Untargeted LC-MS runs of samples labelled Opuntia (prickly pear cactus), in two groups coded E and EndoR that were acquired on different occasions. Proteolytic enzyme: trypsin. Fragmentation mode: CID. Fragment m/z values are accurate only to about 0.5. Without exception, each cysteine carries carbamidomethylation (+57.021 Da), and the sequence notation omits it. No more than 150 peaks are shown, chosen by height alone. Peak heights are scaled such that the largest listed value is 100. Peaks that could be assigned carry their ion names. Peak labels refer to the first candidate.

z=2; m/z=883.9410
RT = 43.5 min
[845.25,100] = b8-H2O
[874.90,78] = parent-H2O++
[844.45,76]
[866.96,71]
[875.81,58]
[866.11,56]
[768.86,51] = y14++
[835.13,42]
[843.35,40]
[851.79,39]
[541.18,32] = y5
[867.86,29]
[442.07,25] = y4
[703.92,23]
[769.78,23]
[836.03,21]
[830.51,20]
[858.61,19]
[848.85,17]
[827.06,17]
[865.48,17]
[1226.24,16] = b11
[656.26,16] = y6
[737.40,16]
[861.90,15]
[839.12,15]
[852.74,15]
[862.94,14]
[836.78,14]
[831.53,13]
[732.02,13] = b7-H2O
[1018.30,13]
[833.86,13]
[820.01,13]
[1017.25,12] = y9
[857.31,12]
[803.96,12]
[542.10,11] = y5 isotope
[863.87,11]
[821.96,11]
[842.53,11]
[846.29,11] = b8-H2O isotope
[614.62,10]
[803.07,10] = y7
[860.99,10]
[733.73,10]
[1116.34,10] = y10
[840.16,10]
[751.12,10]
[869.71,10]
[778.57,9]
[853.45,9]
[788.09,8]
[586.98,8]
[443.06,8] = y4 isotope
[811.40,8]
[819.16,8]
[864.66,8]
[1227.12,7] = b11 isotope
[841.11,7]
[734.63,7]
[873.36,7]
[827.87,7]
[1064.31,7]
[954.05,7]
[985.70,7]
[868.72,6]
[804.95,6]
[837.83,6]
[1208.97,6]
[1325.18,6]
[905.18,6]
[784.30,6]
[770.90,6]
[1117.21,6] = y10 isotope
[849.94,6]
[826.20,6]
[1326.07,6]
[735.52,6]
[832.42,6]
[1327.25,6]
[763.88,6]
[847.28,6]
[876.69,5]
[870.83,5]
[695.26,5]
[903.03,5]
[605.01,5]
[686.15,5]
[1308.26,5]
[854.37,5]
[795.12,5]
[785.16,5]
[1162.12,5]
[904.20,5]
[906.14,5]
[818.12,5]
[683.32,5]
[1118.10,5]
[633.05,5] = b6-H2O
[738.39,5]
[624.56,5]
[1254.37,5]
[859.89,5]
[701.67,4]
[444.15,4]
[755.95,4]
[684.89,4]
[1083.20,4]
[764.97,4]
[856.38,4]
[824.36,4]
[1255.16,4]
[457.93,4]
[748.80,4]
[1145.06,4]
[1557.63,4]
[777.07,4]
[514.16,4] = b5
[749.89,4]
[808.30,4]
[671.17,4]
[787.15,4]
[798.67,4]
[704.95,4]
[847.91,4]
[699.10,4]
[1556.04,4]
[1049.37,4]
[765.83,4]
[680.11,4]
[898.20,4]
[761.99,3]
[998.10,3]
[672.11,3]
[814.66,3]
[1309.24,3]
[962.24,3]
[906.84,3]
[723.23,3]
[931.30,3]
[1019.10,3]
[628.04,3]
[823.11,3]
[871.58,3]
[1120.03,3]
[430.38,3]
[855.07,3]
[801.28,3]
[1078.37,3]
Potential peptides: {"ETPEGHVITM[Oxidation]DVPGLR": "almost certain"}
Modified residues: oxidation on M10
Precursor error: +0.3 ppm
Bond coverage: 8 of 15
Neutral mass: 1765.867 Da
Stretches of unproven order: E1-T2, P3-G5, I8-T9, P13-R16